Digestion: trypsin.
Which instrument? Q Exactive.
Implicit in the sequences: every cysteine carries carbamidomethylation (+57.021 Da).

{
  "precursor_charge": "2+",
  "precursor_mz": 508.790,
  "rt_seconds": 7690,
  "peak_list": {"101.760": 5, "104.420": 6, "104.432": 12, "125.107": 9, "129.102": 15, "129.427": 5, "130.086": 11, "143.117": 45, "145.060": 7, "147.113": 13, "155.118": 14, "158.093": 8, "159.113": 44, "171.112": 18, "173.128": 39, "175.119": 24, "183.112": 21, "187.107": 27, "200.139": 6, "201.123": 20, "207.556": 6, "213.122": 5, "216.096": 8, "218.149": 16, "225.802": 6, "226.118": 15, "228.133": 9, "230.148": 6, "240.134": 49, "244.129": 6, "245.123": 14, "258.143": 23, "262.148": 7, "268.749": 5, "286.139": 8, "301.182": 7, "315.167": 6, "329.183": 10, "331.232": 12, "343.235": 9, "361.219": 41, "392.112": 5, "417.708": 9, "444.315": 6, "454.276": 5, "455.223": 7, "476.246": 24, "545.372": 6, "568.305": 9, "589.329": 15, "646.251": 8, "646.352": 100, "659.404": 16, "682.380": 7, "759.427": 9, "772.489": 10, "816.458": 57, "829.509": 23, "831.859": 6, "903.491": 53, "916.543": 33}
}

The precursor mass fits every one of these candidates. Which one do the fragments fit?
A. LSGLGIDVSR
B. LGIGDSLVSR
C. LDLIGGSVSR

Choose A, LSGLGIDVSR.

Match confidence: confident, 99%
Labelled peaks: y1 (175.119), y2 (262.148), y3 (361.219), y4 (476.246), y5 (589.329), y6 (646.352), y8 (816.458), y9 (903.491), b2 (201.123), b3 (258.143), y1-NH3 (158.093), y2-NH3 (245.123), y6-NH3^2+ (315.167), b2-H2O (183.112), b3-H2O (240.134), a2 (173.128), a3 (230.148), internal GL-CO (143.117), internal SG (145.060), internal VS-CO (159.113), internal GL (171.112), internal VS (187.107), internal GLG (228.133), internal GID (286.139)